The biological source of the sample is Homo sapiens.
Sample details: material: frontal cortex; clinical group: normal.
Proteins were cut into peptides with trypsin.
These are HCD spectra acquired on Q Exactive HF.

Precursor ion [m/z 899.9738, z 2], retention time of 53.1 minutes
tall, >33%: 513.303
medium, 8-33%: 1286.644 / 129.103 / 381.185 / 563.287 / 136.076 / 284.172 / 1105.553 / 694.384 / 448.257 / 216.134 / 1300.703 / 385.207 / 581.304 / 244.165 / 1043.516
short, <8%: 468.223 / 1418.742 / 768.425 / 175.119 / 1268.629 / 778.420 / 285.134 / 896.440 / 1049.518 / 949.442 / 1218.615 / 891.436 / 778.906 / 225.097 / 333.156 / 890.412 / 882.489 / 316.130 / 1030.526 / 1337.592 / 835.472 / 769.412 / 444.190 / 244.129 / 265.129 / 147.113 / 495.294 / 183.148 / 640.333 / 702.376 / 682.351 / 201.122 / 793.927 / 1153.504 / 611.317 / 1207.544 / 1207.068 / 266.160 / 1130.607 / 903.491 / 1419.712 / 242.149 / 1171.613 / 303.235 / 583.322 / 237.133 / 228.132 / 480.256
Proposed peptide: [+57.0215]-SVHSLISDFKDPPTAK
Match confidence: 60%
Explained peaks:
* 147.113 = y1
* 513.303 = y5
* 903.491 = y8
* 1105.553 = y10
* 1218.615 = y11
* 1418.742 = y13
* 778.420 = y14 2+
* 244.129 = b2
* 381.185 = b3
* 468.223 = b4
* 581.304 = b5
* 694.384 = b6
* 896.440 = b8
* 1043.516 = b9
* 1171.613 = b10
* 1286.644 = b11
* 129.103 = y1-H2O
* 201.122 = y2-NH3
* 495.294 = y5-H2O
* 769.412 = y14-H2O 2+
* 563.287 = b5-H2O
* 1268.629 = b11-H2O
* 216.134 = a2
* 225.097 = internal HS
* 237.133 = internal VH